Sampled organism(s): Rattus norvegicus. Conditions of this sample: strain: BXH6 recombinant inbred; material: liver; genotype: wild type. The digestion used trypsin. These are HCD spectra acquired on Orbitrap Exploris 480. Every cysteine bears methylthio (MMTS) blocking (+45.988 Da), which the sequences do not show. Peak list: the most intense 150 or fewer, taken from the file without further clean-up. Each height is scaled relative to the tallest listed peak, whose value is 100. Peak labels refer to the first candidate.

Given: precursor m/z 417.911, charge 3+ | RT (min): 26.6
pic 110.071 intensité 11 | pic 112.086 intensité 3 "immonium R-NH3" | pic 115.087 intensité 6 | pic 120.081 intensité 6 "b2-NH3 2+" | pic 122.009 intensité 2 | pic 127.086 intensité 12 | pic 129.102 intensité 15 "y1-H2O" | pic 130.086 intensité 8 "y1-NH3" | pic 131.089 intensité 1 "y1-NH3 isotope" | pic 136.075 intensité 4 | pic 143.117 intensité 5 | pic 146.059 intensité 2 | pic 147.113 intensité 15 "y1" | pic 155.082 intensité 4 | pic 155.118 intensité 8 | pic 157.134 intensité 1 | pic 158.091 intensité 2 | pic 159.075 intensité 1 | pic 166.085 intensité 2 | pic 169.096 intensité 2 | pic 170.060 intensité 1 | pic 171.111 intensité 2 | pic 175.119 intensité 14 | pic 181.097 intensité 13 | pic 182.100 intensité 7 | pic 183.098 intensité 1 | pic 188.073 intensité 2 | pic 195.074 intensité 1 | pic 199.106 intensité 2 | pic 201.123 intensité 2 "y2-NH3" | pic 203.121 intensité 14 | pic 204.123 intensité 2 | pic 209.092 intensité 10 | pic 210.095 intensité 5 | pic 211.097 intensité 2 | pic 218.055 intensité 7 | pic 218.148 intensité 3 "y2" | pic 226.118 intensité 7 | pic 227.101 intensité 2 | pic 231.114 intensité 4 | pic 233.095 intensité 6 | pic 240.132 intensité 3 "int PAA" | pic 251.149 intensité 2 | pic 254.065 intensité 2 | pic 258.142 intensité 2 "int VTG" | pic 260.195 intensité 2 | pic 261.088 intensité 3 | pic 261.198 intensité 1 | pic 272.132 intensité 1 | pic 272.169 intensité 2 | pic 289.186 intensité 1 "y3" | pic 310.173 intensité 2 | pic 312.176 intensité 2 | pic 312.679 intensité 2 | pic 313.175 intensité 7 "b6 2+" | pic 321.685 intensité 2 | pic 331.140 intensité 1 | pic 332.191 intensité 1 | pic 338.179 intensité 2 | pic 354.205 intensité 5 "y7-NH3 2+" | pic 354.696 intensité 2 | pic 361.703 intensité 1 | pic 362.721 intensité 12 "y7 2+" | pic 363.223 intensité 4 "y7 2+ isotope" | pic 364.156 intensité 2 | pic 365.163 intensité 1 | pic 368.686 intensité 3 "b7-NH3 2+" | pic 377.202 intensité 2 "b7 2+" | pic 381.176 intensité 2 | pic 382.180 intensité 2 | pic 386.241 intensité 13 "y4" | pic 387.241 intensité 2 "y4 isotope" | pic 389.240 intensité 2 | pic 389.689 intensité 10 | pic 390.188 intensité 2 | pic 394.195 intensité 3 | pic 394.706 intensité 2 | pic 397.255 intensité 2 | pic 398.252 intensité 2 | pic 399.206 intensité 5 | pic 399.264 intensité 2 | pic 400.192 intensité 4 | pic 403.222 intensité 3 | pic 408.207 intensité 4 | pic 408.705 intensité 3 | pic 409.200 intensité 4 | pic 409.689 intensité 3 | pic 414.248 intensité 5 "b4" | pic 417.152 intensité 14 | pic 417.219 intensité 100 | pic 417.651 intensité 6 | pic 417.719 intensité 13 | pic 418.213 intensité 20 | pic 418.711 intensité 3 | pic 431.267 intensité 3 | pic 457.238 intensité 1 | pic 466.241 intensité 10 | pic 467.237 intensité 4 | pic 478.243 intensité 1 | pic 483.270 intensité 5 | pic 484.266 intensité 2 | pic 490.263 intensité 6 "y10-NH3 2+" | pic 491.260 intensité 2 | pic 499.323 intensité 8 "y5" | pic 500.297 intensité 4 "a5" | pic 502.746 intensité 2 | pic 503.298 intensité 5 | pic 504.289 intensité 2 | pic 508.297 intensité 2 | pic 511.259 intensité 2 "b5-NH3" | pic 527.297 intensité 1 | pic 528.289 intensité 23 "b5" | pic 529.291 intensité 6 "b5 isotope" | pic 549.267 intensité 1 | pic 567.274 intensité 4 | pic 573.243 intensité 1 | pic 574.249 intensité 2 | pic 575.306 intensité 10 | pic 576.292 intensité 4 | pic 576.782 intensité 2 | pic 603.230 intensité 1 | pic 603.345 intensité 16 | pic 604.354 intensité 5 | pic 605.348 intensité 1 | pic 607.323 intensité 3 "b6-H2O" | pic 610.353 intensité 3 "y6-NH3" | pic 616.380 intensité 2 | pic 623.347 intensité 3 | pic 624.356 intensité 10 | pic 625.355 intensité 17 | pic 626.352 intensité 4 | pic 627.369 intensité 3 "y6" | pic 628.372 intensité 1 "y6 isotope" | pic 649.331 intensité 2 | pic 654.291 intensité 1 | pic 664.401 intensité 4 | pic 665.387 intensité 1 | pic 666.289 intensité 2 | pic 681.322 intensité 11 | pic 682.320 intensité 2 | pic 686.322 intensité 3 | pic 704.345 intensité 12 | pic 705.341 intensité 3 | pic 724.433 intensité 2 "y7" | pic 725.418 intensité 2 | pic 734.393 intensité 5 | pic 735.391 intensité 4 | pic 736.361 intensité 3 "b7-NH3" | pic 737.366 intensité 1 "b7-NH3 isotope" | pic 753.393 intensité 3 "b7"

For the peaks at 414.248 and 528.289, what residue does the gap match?
Observed 114.041, residue mass 114.043, matched to asparagine (N).

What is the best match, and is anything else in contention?
RVTGNPQLPAAK
Confidence in the match: 99%
Alternatives: n/a

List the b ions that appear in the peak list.
b4, b5, b6 and b7.

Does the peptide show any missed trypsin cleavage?
The number of missed sites is 1: after R1.